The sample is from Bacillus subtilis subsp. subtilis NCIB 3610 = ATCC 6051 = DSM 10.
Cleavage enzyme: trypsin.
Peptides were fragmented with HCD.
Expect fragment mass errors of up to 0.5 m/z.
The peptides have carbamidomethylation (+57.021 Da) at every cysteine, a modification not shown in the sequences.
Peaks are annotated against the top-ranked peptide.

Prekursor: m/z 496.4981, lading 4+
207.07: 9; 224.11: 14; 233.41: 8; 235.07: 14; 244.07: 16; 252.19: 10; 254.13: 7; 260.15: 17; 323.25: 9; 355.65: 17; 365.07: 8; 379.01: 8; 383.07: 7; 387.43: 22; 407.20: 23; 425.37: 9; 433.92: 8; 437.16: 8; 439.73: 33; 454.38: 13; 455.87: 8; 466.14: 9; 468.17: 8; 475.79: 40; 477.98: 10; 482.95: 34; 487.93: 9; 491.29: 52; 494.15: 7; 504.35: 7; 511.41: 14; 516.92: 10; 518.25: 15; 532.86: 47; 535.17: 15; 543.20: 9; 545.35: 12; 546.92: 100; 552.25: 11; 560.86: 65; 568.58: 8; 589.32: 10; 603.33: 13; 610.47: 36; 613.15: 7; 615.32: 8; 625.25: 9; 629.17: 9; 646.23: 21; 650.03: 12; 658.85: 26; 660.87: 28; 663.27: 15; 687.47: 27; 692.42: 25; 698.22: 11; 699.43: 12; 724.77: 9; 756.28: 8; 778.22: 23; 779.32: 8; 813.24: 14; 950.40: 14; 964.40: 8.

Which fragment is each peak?
b(3) at 244.07, y(2) at 260.15, y(3) at 407.20, b(8)++ at 454.38, a(5) at 466.14, b(9)++ at 482.95, b(5) at 494.15, y(4)-NH3 at 518.25, y(4) at 535.17, b(10)++ at 546.92, y(10)++ or b(11)++ at 603.33, y(5)-NH3 at 646.23, b(12)++ at 660.87, y(5) at 663.27, b(13)++ at 724.77, b(7) or y(6) at 778.22, b(9) at 964.40

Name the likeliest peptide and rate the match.
AGDLHFHEGQIDQQFLK [firm, 99%]

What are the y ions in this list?
y2, y3, y4 and y5.

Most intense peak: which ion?
Ion b(10)++ is the peak at m/z 546.92: the first 10 residues (AGDLHFHEGQ), charge 2+.

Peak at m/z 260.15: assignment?
The peak at m/z 260.15 comes from y(2), that is, the last 2 residues (LK), charge 1+.

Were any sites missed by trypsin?
It has none.